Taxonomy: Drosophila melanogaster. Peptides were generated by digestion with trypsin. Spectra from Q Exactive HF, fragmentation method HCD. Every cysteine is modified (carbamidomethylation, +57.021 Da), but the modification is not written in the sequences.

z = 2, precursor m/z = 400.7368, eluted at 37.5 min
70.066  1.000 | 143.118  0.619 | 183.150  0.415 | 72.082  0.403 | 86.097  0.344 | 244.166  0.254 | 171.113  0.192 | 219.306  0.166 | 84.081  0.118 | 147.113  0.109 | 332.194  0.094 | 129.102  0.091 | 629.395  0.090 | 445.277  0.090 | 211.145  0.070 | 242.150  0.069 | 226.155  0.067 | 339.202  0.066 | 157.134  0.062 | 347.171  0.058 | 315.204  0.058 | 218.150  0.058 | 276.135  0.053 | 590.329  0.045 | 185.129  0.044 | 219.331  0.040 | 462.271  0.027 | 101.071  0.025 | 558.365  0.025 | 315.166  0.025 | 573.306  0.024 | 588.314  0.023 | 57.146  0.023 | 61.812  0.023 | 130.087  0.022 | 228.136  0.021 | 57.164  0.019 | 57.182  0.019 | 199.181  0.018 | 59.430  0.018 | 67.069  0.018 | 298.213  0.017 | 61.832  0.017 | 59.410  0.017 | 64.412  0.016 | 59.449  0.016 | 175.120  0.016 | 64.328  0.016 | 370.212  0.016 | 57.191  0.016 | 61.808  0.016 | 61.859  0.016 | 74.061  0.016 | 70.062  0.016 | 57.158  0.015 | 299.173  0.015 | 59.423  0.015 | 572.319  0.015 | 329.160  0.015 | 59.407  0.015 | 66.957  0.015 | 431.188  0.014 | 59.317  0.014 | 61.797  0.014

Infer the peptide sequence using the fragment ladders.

Precursor (2+) at m/z 400.7368: neutral mass 799.459 Da.

The y ladder begins at 19.018 (water plus a proton) and is read from the C-terminus:
y1 147.113: +128.095 = K
y2 244.166: +97.053 = P
y3 315.204: +71.038 = A
y4 462.271: +147.067 = F
y5 590.329: +128.058 = Q
Gap from the last y ion to MH+: 210.14 = a gap that fits L/I + P (order open)

We read the b series from the N-terminus, starting from a proton (1.007):
b2 211.145: +210.138 = a gap that fits L/I + P (order open)
b3 339.202: +128.057 = Q

That gives {210.138}QFAPK; these steps do not settle the rest.

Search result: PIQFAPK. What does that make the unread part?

210.138: PI, 210.137 by calculation
Peptide mass: 799.459 Da (calculated).

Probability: 0.98
Peak assignments: imm. P = 70.066; imm. K-NH3 = 84.081; imm. L/I = 86.097; imm. Q = 101.071; y1-H2O = 129.102; y1-NH3 = 130.087; y1 = 147.113; a2 = 183.150; b2 = 211.145; y2-H2O = 226.155; int IQ = 242.150; y2 = 244.166; int QF = 276.135; y3 = 315.204; b3 = 339.202; int QFA = 347.171; y4 = 462.271; y5-NH3 = 573.306; y5 = 590.329